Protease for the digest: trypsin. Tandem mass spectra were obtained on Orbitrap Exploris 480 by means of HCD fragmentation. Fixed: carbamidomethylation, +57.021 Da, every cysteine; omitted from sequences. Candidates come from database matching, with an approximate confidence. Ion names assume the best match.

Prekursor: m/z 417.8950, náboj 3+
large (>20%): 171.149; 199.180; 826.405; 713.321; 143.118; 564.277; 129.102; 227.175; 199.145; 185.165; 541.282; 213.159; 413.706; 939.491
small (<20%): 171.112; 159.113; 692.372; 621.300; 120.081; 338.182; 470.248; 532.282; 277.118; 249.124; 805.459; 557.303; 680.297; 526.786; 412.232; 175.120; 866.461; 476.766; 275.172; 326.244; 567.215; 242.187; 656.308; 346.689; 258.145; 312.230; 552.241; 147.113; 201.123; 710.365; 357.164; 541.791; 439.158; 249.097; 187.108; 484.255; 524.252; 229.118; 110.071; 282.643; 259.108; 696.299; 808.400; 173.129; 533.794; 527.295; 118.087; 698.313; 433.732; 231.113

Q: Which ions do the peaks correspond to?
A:
175.120 → y1
338.182 → y2
564.277 → y4
282.643 → y4^2+
692.372 → y5
346.689 → y5^2+
805.459 → y6
476.766 → y7^2+
541.282 → y8^2+
171.112 → b2
532.282 → y8-H2O^2+
143.118 → a2
120.081 → F immonium

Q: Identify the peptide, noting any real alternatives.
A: AVEFLKPEYR
Confidence: 99%